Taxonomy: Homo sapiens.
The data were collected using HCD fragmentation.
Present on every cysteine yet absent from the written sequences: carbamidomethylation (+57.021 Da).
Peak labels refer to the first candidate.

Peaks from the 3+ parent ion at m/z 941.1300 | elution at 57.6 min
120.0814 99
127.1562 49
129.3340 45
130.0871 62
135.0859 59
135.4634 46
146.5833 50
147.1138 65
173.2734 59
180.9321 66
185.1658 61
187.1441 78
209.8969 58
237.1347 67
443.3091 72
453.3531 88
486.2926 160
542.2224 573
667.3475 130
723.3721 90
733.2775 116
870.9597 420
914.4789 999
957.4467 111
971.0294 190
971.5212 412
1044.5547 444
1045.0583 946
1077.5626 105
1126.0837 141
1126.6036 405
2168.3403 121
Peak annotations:
120.0814	immonium F
130.0871	y1-NH3
147.1138	y1
667.3475	y5
870.9597	y15^2+
914.4789	y16^2+
971.0294	y17^2+
1044.5547	y18^2+
1045.0583	y18^2+ isotope
1126.0837	y19^2+
Rank 1: HCCLYFISPTGHSLRPLDLEFMK
Estimated confidence: 0.90
Chemical formula: C127H193N33O34S3 | Error: +4.7 ppm | Protein match: Neuronal-specific septin-3 (SEPTIN3, Q9UH03) | Location: 172-194 | Taxon: Homo sapiens